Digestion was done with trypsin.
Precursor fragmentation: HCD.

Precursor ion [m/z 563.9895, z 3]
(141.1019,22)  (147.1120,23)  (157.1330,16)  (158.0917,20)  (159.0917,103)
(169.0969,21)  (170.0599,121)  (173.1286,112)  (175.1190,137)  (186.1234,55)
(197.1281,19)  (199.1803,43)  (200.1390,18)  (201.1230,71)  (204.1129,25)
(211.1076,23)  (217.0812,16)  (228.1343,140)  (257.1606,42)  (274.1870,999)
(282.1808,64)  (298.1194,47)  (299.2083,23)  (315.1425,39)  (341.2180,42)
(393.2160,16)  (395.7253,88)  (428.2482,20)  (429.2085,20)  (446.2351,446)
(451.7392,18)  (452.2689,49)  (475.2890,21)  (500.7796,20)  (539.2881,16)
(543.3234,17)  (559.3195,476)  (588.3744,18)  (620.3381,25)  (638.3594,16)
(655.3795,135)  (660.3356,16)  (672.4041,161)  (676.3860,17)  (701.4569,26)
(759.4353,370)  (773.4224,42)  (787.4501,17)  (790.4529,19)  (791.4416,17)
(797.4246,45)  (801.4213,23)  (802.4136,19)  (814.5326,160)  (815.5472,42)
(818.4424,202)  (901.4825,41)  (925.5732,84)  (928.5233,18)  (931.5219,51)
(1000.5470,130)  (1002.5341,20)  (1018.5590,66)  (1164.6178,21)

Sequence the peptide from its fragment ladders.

The precursor m/z of 563.9895 at charge 3+ translates to a neutral mass of 1688.947 Da.

y ladder from the C-terminus, baseline water + proton = 19.018:
y1 175.1190: +156.1012 = R
y2 274.1870: +99.0680 = V
y4 446.2351: +172.0481 = a gap that fits D + G (order open)
y5 559.3195: +113.0844 = L/I
y6 672.4041: +113.0846 = L/I
y7 759.4353: +87.0312 = S
y? 1164.6178: +405.1825 = a gap of unknown composition
Remainder from the last y ion to MH+: 525.34 = a gap of unknown composition

Stepping through the b ions from the N-terminus, beginning from a proton (1.007):
b2 228.1343: +227.1270 = a gap that fits A + R, or L/I + N, or Q + V (order open)
b3 341.2180: +113.0837 = L/I
b5 655.3795: +314.1615 = a gap that fits K + W (order open)
b6 818.4424: +163.0629 = Y
b7 931.5219: +113.0795 = L/I
b8 1018.5590: +87.0371 = S

b 341.2180 plus y 1164.6178 differs from the neutral mass plus two protons by 185.13 = K(+57.02)
b 655.3795 plus y 1164.6178 differs from the neutral mass plus two protons by 129.04 = E

Together the steps give (227.1270 Da)LK(cam)EYLSLL(172.0481 Da)VR, with each open stretch written as its mass. Leu and Ile weigh the same, so both are written L.

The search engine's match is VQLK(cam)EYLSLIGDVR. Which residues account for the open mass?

The gap of 227.1270 is VQ, calculated 227.127.
The gap of 172.0481 is GD, calculated 172.048.
Its calculated mass is 1688.946 Da, and the precursor gives 1688.947.

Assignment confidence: fairly confident
What each peak is:
274.1870  y2
559.3195  y5
446.2351  y4
759.4353  y7
818.4424  b6
672.4041  y6
228.1343  b2
175.1190  y1
655.3795  b5
1000.5470  b8-H2O
173.1286  LS-CO internal
201.1230  LS internal
1018.5590  b8
931.5219  b7
257.1606  y2-NH3
341.2180  b3
211.1076  b2-NH3
299.2083  LK(cam) internal
801.4213  b6-NH3
1164.6178  y10
158.0917  y1-NH3
429.2085  y4-NH3
428.2482  y8-NH3²⁺
500.7796  b8-H2O²⁺
200.1390  a2